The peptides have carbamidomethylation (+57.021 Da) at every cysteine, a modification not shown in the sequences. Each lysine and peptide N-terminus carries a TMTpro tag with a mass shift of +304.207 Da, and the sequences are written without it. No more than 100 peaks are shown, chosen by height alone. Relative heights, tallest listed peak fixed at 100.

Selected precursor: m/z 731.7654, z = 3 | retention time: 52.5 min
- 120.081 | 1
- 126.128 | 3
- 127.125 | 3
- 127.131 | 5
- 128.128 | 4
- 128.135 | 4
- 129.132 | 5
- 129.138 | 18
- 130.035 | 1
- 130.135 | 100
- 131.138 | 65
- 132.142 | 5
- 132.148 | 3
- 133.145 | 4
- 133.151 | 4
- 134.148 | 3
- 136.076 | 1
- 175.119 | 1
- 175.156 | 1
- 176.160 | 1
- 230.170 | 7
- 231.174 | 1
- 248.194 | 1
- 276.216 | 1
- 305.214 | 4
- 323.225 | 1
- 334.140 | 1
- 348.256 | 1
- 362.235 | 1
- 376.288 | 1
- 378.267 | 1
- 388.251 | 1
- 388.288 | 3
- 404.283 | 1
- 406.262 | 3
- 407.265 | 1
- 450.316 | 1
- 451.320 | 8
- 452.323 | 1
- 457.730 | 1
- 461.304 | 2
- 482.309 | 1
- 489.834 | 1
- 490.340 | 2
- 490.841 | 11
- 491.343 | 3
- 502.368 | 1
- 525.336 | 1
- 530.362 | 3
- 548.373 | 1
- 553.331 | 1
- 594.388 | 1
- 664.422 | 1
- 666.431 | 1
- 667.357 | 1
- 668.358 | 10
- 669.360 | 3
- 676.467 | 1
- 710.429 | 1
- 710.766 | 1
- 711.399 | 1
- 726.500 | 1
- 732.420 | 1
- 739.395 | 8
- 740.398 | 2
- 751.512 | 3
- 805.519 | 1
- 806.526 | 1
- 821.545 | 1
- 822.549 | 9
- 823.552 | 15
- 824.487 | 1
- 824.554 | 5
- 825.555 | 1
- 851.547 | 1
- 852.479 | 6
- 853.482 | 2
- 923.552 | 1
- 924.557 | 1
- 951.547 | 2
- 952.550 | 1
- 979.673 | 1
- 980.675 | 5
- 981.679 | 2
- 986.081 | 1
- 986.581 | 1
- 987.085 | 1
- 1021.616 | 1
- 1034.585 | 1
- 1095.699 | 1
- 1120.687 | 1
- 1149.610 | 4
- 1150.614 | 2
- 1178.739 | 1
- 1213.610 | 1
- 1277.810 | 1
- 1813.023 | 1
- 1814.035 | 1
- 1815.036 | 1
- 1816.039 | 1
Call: TFDAIVM(ox)DPKK (confidence 98%)
Modifications: oxidation on M7 | Formula: C81[13C]21H168N16[15N]6O27S | Calculated mass: 2192.2697 Da | Precursor mass error: +2.1 ppm | Backbone bonds with an ion: 9 of 10 | Source protein: Protein disulfide-isomerase A4 (Pdia4, P38659) | Neutral mass: 2192.274 Da | Residues whose order the peaks leave open: P9-K10
Peak assignments:
- y1, 451.32
- y3, 980.68
- y3^2, 490.84
- y4, 1095.70
- b1, 406.26
- b2, 553.33
- b3, 668.36
- b4, 739.40
- b5, 852.48
- b6, 951.55
- b8, 1213.61
- y5-CH4SO, 1178.74
- y6-CH4SO, 1277.81
- b7-CH4SO, 1034.59
- b8-CH4SO, 1149.61
- a1, 378.27
- a2, 525.34
- a4, 711.40
- a5, 824.49
- a6, 923.55
- precursor-CH4SO^3, 710.43
- internal FDA, 334.14
- immonium F, 120.08
- whole tag, 305.21
- tag reporter, 126.13
- tag reporter, 127.13
- tag reporter, 127.13
- tag reporter, 128.13
- tag reporter, 128.14
- tag reporter, 129.13
- tag reporter, 129.14
- tag reporter, 130.14
- tag reporter, 131.14
- tag reporter, 132.14
- tag reporter, 132.15
- tag reporter, 133.15
- tag reporter, 133.15
- tag reporter, 134.15
- b1 iso1, 407.27
- y1 iso1, 452.32
- y3^2 iso1, 491.34
- b3 iso1, 669.36
- precursor-CH4SO^3 iso1, 710.77
- b4 iso1, 740.40
- b5 iso1, 853.48
- a6 iso1, 924.56
- b6 iso1, 952.55
- y3 iso1, 981.68
- b8-CH4SO iso1, 1150.61

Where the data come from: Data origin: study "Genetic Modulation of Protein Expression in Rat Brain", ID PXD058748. The sample under study is from Rattus norvegicus. Conditions of this sample: material: whole brain. The digest was prepared with trypsin. Acquisition: HCD on Orbitrap Fusion.